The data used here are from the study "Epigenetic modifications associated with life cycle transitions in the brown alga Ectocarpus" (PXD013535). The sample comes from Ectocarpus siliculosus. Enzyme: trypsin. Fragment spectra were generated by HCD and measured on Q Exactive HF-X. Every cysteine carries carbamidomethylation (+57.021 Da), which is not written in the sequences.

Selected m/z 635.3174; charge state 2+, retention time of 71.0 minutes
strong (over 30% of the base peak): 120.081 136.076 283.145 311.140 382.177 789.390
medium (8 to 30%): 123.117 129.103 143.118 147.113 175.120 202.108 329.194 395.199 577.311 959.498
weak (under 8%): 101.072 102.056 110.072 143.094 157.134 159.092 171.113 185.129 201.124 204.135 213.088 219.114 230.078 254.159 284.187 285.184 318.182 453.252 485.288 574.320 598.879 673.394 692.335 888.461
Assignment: YFAVPDFTPGR [0.99]
Modified residues: none | Chemical formula: C61H84N14O16 | Precursor error: +1.0 ppm | Matched intensity: 78% | Bond coverage: 7 of 10 | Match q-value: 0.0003 | Measured neutral mass: 1268.620 Da
Peak labels:
| m/z | ion |
|---|---|
| 175.120 | y1 +R |
| 329.194 | y3 +PG |
| 577.311 | y5 +FT |
| 692.335 | y6 +D |
| 789.390 | y7 +P |
| 395.199 | y7^2 |
| 888.461 | y8 +V |
| 959.498 | y9 +A |
| 311.140 | b2 +YF |
| 382.177 | b3 +A |
| 283.145 | a2 |
| 143.118 | int(AV-CO) |
| 171.113 | int(AV) |
| 213.088 | int(PD) |
| 219.114 | int(FA) |
| 318.182 | int(FAV) |
| 120.081 | F immonium |
| 136.076 | Y immonium |